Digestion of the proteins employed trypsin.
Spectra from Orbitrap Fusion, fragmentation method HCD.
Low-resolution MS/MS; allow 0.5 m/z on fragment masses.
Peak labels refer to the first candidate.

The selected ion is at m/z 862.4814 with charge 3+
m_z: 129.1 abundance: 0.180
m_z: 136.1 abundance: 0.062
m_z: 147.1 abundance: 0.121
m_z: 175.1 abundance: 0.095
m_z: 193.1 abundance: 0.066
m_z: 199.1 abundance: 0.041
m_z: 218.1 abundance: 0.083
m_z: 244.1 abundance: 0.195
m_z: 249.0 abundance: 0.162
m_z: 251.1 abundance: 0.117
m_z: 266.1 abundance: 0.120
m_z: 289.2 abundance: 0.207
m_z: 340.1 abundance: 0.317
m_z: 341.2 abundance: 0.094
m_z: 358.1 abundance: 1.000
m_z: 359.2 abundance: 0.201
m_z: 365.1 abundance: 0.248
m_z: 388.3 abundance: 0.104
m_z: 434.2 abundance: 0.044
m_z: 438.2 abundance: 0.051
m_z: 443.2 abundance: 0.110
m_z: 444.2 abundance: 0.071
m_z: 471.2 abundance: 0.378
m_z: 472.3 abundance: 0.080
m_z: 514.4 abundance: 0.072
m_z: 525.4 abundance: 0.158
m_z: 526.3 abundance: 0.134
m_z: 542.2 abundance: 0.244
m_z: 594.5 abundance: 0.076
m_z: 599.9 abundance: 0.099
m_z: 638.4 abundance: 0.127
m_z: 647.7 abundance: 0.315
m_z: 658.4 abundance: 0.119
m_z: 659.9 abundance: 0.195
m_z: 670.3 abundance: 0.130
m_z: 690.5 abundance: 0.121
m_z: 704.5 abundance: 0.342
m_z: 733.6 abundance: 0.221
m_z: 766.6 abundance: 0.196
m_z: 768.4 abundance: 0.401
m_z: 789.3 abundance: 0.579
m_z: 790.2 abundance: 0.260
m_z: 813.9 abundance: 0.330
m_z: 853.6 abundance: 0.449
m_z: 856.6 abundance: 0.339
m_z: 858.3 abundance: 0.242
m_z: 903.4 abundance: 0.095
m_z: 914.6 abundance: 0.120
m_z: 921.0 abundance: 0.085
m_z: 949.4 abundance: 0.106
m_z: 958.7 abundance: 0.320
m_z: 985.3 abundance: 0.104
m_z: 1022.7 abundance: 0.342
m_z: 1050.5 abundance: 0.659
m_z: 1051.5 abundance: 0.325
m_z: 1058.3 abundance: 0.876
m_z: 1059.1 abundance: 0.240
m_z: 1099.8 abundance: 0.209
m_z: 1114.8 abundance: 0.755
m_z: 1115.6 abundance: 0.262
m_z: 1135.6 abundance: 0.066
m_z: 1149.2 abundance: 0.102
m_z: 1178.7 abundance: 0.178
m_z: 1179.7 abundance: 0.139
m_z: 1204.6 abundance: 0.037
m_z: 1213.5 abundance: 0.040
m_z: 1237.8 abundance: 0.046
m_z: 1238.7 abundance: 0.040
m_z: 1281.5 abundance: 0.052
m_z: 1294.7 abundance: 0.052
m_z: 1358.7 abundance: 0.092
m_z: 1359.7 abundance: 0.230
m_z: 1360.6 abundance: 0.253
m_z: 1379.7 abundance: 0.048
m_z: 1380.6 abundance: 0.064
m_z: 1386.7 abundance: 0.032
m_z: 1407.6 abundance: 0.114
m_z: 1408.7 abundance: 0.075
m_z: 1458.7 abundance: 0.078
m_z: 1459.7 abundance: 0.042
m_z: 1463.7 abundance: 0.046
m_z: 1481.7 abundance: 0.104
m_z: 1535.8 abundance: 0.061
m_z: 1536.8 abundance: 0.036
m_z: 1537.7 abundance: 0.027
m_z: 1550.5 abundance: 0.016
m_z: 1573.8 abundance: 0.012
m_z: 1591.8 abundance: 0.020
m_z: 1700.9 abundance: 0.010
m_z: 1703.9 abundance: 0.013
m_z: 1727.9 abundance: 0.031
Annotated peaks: 129.1 y1-H2O, 136.1 imm(Y), 147.1 y1, 193.1 a2, 218.1 y2, 289.2 y3, 340.1 b3-H2O, 358.1 b3, 359.2 b3 M+1, 388.3 y4, 443.2 a4, 471.2 b4, 472.3 b4 M+1, 525.4 y5, 542.2 b5, 638.4 y6, 647.7 b12^2+, 670.3 b6, 704.5 b13^2+, 733.6 b20^3+ or y7-H2O, 766.6 b21^3+, 768.4 b14^2+, 789.3 y14^2+ or y22^3+, 813.9 b23^3+, 856.6 prec-H2O^3+, 858.3 b16-H2O^2+, 921.0 y17-H2O^2+, 958.7 y18^2+, 1022.7 y19^2+, 1050.5 y10, 1051.5 y10 M+1, 1058.3 y20^2+, 1099.8 b20^2+, 1114.8 y21^2+, 1149.2 b21^2+, 1178.7 y11, 1179.7 y11 M+1, 1294.7 b12, 1407.6 b13, 1408.7 b13 M+1, 1535.8 b14, 1536.8 b14 M+1, 1727.9 y16-NH3
Top candidate: GYHLAQGNPAREIKPTTILHVAAK
Match confidence: confident, 99%
Competing matches: -
Modified residues: none
Chemical formula: C116H189N35O32
Monoisotopic mass: 2584.4238 Da
Bond coverage: 13 of 23
Observed mass: 2584.422 Da
Residues whose order the peaks leave open: G1-H3, G7-E12, P15-I18